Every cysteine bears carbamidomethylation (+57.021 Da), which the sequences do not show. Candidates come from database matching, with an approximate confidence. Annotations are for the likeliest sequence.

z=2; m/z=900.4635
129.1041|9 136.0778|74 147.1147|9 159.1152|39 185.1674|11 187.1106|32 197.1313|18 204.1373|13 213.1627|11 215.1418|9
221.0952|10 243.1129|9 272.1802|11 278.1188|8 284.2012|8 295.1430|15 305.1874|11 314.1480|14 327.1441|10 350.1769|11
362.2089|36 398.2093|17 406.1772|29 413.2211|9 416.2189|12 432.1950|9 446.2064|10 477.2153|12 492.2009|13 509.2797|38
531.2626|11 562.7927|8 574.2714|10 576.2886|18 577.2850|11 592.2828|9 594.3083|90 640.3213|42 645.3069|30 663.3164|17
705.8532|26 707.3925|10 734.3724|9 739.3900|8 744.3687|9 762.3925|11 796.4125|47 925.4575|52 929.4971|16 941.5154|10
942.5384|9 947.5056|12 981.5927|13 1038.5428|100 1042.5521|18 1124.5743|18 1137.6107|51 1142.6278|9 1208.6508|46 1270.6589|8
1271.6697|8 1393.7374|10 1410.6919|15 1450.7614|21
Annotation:
* 129.1041 = y(1)-H2O
* 136.0778 = Imm-Y
* 147.1147 = y(1)
* 159.1152 = a(2)
* 185.1674 = int VI-CO
* 187.1106 = b(2)
* 204.1373 = y(2)
* 213.1627 = int VI
* 221.0952 = int YG
* 243.1129 = int GGQ
* 278.1188 = int YGG
* 284.2012 = int AVI
* 305.1874 = y(3)
* 314.1480 = int GGQA
* 350.1769 = b(3)
* 362.2089 = y(4)
* 406.1772 = int YGGQ
* 446.2064 = b(5)-H2O
* 509.2797 = y(5)
* 574.2714 = b(6)-H2O
* 592.2828 = b(6)
* 640.3213 = y(6)
* 645.3069 = b(7)-H2O
* 663.3164 = b(7)
* 739.3900 = y(7)
* 762.3925 = b(8)
* 796.4125 = y(8)
* 925.4575 = y(9)
* 1038.5428 = y(10)
* 1137.6107 = y(11)
* 1208.6508 = y(12)
* 1393.7374 = y(14)
* 1450.7614 = y(15)
Possible peptides:
1. SVYGGQAVIEGVMFGTGK [0.99]
Modified residues: none | Elemental formula: C80H126N20O25S | Precursor error: +11.1 ppm | Share of listed intensity explained: 64% | Bond coverage: 15 of 17 | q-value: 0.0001 | Neutral mass: 1798.912 Da

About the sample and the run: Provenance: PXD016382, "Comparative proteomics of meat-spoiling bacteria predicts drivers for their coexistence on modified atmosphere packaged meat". Sample details: material: bacterial cells; medium: meat simulation medium; time: exponential growth phase. The digest was prepared with trypsin. Note that the data were acquired on Q Exactive HF-X with HCD fragmentation.